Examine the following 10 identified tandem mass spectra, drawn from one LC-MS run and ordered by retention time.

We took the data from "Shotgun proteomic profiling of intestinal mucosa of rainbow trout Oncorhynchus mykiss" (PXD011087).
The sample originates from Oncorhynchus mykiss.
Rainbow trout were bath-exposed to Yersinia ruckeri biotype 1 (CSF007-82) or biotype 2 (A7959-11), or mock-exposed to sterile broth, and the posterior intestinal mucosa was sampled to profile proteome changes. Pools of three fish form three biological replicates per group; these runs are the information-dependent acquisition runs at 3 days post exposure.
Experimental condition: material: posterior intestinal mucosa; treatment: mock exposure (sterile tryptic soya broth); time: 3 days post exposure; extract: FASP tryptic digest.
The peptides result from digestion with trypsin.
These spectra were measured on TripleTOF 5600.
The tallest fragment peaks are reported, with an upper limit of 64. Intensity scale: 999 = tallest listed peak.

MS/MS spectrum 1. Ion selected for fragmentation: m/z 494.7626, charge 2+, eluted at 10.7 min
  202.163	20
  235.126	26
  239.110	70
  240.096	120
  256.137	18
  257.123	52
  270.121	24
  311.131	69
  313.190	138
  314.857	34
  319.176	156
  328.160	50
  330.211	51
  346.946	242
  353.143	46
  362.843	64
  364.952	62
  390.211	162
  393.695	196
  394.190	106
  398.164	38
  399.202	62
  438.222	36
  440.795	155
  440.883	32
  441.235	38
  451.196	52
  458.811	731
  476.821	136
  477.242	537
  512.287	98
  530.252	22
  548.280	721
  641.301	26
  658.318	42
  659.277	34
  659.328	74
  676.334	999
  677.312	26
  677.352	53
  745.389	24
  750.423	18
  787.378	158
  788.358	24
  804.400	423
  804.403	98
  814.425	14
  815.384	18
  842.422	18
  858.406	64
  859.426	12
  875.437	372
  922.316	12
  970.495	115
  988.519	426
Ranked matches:
  IAQQASASGR - near certain
Calculated mass: 987.5098 Da; Bond coverage: 7 of 9; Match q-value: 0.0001; Order taken from the database: S8-R10
Peaks accounted for: 319.176 y3 | 390.211 y4 | 477.242 y5 | 548.280 y6 | 676.334 y7 | 804.400 y8 | 875.437 y9 | 438.222 y9 2+ | 313.190 b3 | 512.287 b5 | 658.318 y7-H2O | 787.378 y8-NH3 | 393.695 y8-H2O 2+ | 394.190 y8-NH3 2+ | 858.406 y9-NH3 | 988.519 precursor | 399.202 internal-AQQA

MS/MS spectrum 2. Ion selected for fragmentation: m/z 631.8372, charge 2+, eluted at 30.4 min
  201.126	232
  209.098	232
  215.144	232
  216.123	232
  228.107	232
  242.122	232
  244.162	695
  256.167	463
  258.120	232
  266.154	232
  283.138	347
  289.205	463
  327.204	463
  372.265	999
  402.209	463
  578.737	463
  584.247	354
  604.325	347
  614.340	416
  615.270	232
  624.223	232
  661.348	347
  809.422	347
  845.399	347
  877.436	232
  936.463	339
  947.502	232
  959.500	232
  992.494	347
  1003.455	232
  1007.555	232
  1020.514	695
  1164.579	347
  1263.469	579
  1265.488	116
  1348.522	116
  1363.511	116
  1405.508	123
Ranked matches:
  VGVAQFSSDPKK - very likely
Calculated mass: 1261.6667 Da; Bond coverage: 4 of 11; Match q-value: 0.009; Order taken from the database: V1-V3, Q5-F6, S7-D9, P10-K12
Peaks accounted for: 372.265 y3 | 661.348 y6 | 936.463 y8 | 256.167 b3 | 327.204 b4

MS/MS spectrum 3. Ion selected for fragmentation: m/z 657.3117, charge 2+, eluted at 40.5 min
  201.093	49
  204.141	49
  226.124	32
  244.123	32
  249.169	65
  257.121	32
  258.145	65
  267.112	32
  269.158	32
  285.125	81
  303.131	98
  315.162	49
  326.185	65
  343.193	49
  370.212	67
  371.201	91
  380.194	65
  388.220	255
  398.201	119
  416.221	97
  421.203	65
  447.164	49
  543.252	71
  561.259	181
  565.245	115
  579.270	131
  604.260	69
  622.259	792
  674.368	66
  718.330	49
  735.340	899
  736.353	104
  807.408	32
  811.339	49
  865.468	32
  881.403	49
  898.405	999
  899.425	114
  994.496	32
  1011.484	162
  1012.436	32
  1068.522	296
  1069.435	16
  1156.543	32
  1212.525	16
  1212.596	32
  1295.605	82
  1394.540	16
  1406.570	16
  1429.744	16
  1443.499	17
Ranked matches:
  TGSGLYLGTC(cam)ER - near certain
Calculated mass: 1312.6082 Da; Bond coverage: 6 of 11; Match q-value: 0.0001; Order taken from the database: T1-S3, T9-R12
Peaks accounted for: 565.245 y4 | 622.259 y5 | 735.340 y6 | 898.405 y7 | 1011.484 y8 | 1068.522 y9 | 303.131 b4 | 416.221 b5 | 579.270 b6 | 447.164 y3-NH3 | 604.260 y5-H2O | 718.330 y6-NH3 | 285.125 b4-H2O | 398.201 b5-H2O | 561.259 b6-H2O | 388.220 a5 | 258.145 internal-SGL | 421.203 internal-SGLY

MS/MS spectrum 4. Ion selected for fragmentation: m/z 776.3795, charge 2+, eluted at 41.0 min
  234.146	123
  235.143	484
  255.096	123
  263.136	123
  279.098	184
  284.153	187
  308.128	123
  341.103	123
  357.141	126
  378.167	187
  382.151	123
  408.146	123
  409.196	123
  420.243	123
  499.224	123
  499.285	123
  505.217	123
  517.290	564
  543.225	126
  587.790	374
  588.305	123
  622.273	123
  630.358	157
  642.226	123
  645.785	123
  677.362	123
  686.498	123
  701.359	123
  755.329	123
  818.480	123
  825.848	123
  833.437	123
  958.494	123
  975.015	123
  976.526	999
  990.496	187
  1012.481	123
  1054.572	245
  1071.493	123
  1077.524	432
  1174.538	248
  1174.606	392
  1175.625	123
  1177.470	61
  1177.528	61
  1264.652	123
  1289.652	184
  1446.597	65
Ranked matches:
  VYDPSGDSTLPSVSK - near certain
Calculated mass: 1550.7464 Da; Bond coverage: 7 of 14; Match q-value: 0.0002; Order taken from the database: V1-Y2, G6-L10, S12-V13, S14-K15
Peaks accounted for: 234.146 y2 | 420.243 y4 | 517.290 y5 | 990.496 y10 | 1077.524 y11 | 1174.606 y12 | 587.790 y12 2+ | 263.136 b2 | 378.167 b3 | 499.285 y5-H2O | 235.143 a2

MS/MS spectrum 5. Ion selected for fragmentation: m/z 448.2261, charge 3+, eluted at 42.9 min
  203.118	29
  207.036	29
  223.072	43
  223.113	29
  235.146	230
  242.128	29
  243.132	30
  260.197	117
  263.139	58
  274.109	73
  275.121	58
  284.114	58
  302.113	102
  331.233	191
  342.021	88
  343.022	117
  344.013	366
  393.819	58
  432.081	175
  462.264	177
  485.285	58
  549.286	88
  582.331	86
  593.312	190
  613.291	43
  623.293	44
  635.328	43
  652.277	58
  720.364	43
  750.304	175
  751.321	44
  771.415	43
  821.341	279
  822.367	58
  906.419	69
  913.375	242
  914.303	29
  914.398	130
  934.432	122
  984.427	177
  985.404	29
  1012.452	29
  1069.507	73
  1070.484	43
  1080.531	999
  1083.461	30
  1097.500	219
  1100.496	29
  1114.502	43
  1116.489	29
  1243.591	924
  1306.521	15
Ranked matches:
  VYSERDFDALK - very likely
Calculated mass: 1341.6565 Da; Bond coverage: 4 of 10; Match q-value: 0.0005; Order taken from the database: S3-D8, L10-K11
Peaks accounted for: 260.197 y2 | 331.233 y3 | 1080.531 y9 | 1243.591 y10 | 263.139 b2 | 1012.452 b8 | 1083.461 b9 | 613.291 y10-H2O 2+ | 235.146 a2

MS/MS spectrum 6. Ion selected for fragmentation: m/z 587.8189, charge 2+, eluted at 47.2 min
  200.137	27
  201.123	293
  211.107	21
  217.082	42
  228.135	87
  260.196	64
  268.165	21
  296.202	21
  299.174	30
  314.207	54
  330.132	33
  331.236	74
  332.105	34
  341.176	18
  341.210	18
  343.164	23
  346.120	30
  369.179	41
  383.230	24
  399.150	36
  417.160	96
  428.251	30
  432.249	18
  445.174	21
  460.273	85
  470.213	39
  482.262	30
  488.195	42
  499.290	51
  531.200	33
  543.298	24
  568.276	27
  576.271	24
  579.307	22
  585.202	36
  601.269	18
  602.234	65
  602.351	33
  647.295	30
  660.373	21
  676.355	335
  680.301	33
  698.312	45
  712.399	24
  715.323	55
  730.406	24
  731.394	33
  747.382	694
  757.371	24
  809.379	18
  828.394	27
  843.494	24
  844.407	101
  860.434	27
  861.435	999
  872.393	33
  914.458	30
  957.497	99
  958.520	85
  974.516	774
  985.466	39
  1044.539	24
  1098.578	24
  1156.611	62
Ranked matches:
  SLLNASEEAIK - near certain
Calculated mass: 1173.6241 Da; Bond coverage: 7 of 10; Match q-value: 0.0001; Order taken from the database: S1-L2, S6-E7, I10-K11
Peaks accounted for: 260.196 y2 | 331.236 y3 | 460.273 y4 | 676.355 y6 | 747.382 y7 | 861.435 y8 | 974.516 y9 | 201.123 b2 | 314.207 b3 | 428.251 b4 | 499.290 b5 | 844.407 b8 | 957.497 y9-NH3 | 296.202 b3-H2O | 482.262 b5-NH3 | 579.307 precursor-NH3 2+ | 217.082 internal-SE | 228.135 internal-LN | 299.174 internal-LNA | 330.132 internal-EEA | 417.160 internal-ASEE

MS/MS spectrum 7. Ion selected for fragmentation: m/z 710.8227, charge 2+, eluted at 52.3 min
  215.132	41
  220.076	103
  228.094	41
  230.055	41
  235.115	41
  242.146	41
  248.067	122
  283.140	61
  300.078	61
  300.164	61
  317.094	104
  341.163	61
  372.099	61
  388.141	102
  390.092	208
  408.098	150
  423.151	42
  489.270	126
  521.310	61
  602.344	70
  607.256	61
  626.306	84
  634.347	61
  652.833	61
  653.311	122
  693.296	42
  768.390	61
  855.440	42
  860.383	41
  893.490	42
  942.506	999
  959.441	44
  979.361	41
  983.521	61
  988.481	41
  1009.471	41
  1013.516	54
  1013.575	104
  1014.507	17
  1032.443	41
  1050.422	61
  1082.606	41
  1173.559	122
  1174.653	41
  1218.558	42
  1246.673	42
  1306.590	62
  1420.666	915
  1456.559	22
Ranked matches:
  C(cam)SC(cam)APGWIGDGIK - very likely
Calculated mass: 1419.6275 Da; Bond coverage: 5 of 12; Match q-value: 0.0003; Protein match: Fibrillin 1 (FBN1, A0A8K9X9E6); Order taken from the database: C1-S2, P5-W7, G9-K13
Peaks accounted for: 489.270 y5 | 602.344 y6 | 942.506 y9 | 1173.559 y11 | 248.067 b2 | 408.098 b3 | 230.055 b2-H2O | 390.092 b3-H2O | 220.076 a2

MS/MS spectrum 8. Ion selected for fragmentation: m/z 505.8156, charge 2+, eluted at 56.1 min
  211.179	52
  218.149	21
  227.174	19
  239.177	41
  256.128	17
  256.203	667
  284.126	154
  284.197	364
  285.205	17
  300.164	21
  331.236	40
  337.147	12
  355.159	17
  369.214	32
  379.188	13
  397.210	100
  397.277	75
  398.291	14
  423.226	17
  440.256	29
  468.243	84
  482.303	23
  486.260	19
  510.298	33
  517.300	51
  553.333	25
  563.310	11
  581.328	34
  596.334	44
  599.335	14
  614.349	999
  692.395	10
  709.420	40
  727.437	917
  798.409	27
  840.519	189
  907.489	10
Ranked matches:
  LGIPALLDAK - very likely
Calculated mass: 1009.6172 Da; Bond coverage: 3 of 9; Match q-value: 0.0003; Order taken from the database: L1-G2, P4-D8, A9-K10
Peaks accounted for: 218.149 y2 | 727.437 y7 | 840.519 y8 | 284.197 b3 | 709.420 y7-H2O | 256.203 a3 | 227.174 internal-LL | 581.328 internal-PALLDA

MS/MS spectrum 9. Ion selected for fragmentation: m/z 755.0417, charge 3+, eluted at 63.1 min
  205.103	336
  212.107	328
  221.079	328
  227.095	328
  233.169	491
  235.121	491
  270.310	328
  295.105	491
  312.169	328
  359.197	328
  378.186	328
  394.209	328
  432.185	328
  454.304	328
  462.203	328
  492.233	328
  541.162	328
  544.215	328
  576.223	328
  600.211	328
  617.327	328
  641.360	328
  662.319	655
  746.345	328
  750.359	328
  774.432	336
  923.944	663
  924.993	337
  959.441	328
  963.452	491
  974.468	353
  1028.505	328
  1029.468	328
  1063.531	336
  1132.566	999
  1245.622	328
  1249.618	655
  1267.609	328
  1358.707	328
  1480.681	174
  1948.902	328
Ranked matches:
  LAMTSESNALIGLYHGQVAC(cam)K - very likely
Calculated mass: 2262.1137 Da; Bond coverage: 5 of 20; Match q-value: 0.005; Order taken from the database: L1-M3, S5-A9, I11-H15, G16-K21
Peaks accounted for: 662.319 y6 | 1245.622 y11 | 1358.707 y12 | 923.944 y17 2+ | 974.468 y18 2+

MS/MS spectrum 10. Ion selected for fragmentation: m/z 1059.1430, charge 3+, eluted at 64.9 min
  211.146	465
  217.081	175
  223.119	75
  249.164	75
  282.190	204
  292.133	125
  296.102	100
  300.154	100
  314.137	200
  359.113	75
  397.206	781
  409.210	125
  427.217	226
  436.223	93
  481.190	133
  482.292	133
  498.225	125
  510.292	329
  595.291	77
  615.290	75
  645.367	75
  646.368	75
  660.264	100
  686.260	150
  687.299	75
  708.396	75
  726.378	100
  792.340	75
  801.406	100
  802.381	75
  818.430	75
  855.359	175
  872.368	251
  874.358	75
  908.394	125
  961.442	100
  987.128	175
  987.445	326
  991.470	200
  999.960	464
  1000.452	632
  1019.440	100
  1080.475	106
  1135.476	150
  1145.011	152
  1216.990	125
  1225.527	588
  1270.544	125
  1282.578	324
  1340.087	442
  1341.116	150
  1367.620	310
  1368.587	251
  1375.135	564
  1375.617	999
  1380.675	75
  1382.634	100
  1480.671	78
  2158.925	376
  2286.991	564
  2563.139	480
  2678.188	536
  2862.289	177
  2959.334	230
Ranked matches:
  SEPIADLYQC(cam)PSGFSRPNHFWSTC(cam)YR - near certain
Calculated mass: 3174.4076 Da; Bond coverage: 13 of 25; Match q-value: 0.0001; Protein match: C-type lectin domain-containing protein (GSONMT00064360001, A0A060W1N4); Order taken from the database: S1-E2, A5-D6, P11-R16, N18-H19, W21-T23, C24-R26
Peaks accounted for: 872.368 y6 | 1019.440 y7 | 1270.544 y9 | 1367.620 y10 | 999.960 y16 2+ | 2158.925 y17 | 2286.991 y18 | 1225.527 y19 2+ | 2563.139 y20 | 2862.289 y23 | 2959.334 y24 | 217.081 b2 | 314.137 b3 | 427.217 b4 | 726.378 b7 | 2678.188 b23 | 481.190 y3-NH3 | 855.359 y6-NH3 | 1135.476 y18-NH3 2+ | 409.210 b4-H2O | 1000.452 b9-NH3 | 211.146 internal-PI | 300.154 internal-IAD | 397.206 internal-PIAD | 510.292 internal-PIADL